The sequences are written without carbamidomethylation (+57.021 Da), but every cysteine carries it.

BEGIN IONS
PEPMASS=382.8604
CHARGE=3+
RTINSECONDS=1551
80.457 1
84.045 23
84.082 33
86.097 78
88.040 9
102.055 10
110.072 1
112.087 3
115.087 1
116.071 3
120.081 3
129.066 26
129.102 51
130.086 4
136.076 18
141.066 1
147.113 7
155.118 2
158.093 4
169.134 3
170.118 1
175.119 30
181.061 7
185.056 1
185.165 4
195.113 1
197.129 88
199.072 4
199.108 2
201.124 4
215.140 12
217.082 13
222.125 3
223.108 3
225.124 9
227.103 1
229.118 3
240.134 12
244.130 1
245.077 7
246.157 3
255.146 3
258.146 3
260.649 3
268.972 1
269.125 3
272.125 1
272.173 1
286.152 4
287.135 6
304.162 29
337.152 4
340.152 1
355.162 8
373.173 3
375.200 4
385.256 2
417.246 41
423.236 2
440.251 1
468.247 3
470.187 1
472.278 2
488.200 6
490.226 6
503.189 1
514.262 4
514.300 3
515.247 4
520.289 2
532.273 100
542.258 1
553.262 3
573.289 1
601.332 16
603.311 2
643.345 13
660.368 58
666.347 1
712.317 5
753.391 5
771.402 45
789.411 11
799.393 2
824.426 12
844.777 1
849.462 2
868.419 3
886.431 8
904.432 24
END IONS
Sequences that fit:
1. EIDEKDIER - 99%
Mods: none | Monoisotopic mass: 1145.5564 Da | Mass error: +2.6 ppm | Matched intensity: 65% | Bonds covered: 7 of 8 | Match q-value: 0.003 | Protein match: Cell division protein FtsA (ftsA, A0A0B7GTF3)
Fragment matches: [(175.119, "y1"), (304.162, "y2"), (417.246, "y3"), (532.273, "y4"), (660.368, "y5"), (789.411, "y6"), (904.432, "y7"), (158.093, "y1-NH3"), (286.152, "y2-H2O"), (287.135, "y2-NH3"), (514.262, "y4-H2O"), (515.247, "y4-NH3"), (643.345, "y5-NH3"), (771.402, "y6-H2O"), (886.431, "y7-H2O"), (225.124, "b2-H2O"), (340.152, "b3-H2O"), (712.317, "b6-H2O"), (102.055, "a1"), (215.140, "a2"), (201.124, "internal ID-CO"), (217.082, "internal DE-CO"), (229.118, "internal ID"), (240.134, "internal EK-H2O"), (244.130, "internal KD"), (245.077, "internal DE"), (258.146, "internal EK"), (355.162, "internal DEK-H2O"), (373.173, "internal DEK"), (488.200, "internal DEKD"), (84.045, "Imm-E-H2O"), (84.082, "Imm-K-NH3"), (86.097, "Imm-L/I"), (88.040, "Imm-D"), (112.087, "Imm-R-NH3")]

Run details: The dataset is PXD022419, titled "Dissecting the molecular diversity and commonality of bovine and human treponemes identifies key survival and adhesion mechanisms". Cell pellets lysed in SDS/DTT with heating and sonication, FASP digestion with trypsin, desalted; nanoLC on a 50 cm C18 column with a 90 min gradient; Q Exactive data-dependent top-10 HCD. Sample details: organism: Treponema phagedenis; material: cell pellet. Cleaved with trypsin. Instrument: Q Exactive.